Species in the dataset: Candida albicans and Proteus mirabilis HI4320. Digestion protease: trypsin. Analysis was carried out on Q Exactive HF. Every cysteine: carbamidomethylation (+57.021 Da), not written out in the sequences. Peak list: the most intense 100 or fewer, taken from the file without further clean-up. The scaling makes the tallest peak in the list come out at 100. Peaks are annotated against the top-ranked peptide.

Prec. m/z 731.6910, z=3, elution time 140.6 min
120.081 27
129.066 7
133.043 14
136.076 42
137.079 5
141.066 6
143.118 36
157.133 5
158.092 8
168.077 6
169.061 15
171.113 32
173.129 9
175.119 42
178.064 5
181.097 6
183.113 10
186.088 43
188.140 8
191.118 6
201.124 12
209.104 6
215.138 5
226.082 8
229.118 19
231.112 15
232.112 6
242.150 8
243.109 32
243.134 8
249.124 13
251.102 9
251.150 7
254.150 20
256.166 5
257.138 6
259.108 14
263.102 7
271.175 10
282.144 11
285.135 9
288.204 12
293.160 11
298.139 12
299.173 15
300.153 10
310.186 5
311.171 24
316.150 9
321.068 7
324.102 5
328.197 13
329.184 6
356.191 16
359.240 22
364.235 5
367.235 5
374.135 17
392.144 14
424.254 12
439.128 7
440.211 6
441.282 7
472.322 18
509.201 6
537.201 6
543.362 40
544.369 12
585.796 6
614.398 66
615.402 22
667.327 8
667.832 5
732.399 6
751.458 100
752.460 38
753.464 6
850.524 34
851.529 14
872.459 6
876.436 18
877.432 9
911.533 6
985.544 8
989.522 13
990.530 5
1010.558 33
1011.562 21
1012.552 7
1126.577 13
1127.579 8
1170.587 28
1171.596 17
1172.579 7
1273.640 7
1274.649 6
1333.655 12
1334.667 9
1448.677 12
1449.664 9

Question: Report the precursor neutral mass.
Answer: 2192.051 Da = 3 × (m/z − 1.00728).

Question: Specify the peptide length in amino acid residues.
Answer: 19 residues in total.

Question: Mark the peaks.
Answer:
175.12: y1 +R
288.20: y2 +L
359.24: y3 +A
472.32: y4 +L
543.36: y5 +A
614.40: y6 +A
751.46: y7 +H
850.52: y8 +V
1010.56: y9 +C
1170.59: y10 +C
585.80: y10^2+
1333.66: y11 +Y
667.33: y11^2+
1448.68: y12 +D
171.11: b2 +IG
299.17: b3 +Q
356.19: b4 +G
158.09: y1-NH3
282.14: b3-NH3
143.12: a2
271.18: a3
328.20: a4
186.09: GQ internal
209.10: HA internal
215.14: IE-CO internal
243.11: GQG internal
243.13: IE internal
256.17: AAL internal
263.10: FD internal
300.15: GIE internal
321.07: CC internal
324.10: YC internal
374.14: EFD-H2O internal
392.14: EFD internal
439.13: DYC internal
120.08: imm(F)
133.04: imm(C(cam))
136.08: imm(Y)
137.08: imm(Y) isotope
544.37: y5 isotope
615.40: y6 isotope
667.83: y11^2+ isotope
752.46: y7 isotope
753.46: y7 2nd isotope
851.53: y8 isotope
1011.56: y9 isotope
1171.60: y10 isotope
1334.67: y11 isotope

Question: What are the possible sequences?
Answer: IGQGIEFDYCCVHAALALR
Conf.: secure

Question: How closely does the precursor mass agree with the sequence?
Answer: Against the calculated m/z of 731.6908, the error is +0.2 ppm.